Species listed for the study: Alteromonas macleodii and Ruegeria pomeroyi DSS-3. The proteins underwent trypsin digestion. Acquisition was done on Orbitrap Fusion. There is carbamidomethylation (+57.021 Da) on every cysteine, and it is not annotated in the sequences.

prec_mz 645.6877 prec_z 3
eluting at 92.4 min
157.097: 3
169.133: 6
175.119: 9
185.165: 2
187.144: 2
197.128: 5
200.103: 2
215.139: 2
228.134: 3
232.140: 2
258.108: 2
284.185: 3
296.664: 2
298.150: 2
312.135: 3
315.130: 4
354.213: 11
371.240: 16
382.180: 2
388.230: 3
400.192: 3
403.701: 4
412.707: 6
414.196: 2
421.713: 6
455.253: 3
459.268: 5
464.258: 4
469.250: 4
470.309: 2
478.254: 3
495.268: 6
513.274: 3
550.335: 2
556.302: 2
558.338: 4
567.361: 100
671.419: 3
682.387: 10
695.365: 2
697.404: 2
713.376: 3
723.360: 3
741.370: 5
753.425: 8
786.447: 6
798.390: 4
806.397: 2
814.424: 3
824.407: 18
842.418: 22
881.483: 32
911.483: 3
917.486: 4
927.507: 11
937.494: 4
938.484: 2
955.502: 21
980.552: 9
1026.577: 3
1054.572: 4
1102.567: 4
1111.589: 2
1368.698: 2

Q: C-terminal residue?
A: R = arginine.

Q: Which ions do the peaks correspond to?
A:
* 175.119 = y1 +R
* 371.240 = y3 +PV
* 470.309 = y4 +V
* 567.361 = y5 +P
* 284.185 = y5^2
* 682.387 = y6 +D
* 753.425 = y7 +A
* 881.483 = y9 +GA
* 980.552 = y10 +V
* 400.192 = b4
* 513.274 = b5 +L
* 741.370 = b7 +PM
* 842.418 = b8 +T
* 421.713 = b8^2
* 955.502 = b9 +I
* 478.254 = b9^2
* 1054.572 = b10 +V
* 1111.589 = b11 +G
* 556.302 = b11^2
* 1368.698 = b14 +AAD
* 354.213 = y3-NH3
* 550.335 = y5-NH3
* 382.180 = b4-H2O
* 495.268 = b5-H2O
* 296.664 = b6-H2O^2
* 723.360 = b7-H2O
* 824.407 = b8-H2O
* 412.707 = b8-H2O^2
* 937.494 = b9-H2O
* 938.484 = b9-NH3
* 469.250 = b9-H2O^2
* 713.376 = a7
* 814.424 = a8
* 927.507 = a9
* 1026.577 = a10
* 157.097 = int. VG
* 169.133 = int. PV-CO
* 187.144 = int. TI-CO
* 197.128 = int. PV
* 200.103 = int. GAA
* 215.139 = int. TI
* 228.134 = int. VGA
* 258.108 = int. AAD
* 315.130 = int. GAAD

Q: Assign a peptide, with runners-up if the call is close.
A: EGGRLPMTIVGAADPVPVR - 99%
Probably co-isolated: GMGGAMDLVAGVGR/2 at m/z 645.82, with y2 232.140, y4 388.230, y5 459.268, y6 558.338, y7 671.419, y8 786.447, y9 917.486, y12 1102.567